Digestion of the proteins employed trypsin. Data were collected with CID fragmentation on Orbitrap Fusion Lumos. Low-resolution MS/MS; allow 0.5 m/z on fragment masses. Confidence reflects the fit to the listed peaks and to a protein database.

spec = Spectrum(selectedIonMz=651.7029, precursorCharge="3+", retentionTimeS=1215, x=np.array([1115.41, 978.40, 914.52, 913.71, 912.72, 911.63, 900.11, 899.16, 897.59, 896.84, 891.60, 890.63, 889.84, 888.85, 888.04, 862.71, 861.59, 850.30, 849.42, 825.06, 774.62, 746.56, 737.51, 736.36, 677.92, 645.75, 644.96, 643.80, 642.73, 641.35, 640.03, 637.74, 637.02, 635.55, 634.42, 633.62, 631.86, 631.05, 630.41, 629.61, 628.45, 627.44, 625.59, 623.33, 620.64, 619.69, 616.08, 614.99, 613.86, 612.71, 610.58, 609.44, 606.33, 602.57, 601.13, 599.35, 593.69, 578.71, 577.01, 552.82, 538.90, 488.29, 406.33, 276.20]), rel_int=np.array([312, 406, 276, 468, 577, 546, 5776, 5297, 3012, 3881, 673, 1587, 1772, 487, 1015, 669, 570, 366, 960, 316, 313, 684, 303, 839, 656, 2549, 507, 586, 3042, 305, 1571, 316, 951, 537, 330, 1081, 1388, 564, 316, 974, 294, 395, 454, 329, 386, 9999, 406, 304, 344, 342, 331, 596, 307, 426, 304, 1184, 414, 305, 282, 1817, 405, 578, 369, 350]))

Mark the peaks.
y5: 599.35
y6: 736.36
y7: 849.42
y8: 978.40
y9: 1115.41
y10^2+: 774.62
b1: 406.33
b4^2+: 552.82
b5^2+: 609.44
b6^2+: 677.92
b7^2+: 746.56
b10^2+: 889.84
parent-H2O^3+: 645.75
y6 isotope: 737.51
y7 isotope: 850.30

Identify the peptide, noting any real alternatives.
(tmtpro)-TK(tmtpro)HEIHHTGER
Posterior probability: 99%

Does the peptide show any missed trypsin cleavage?
The count is 1, after K2.

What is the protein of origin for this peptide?
Transcriptional regulator Kaiso (ZBTB33, Q86T24), residues 538 to 548.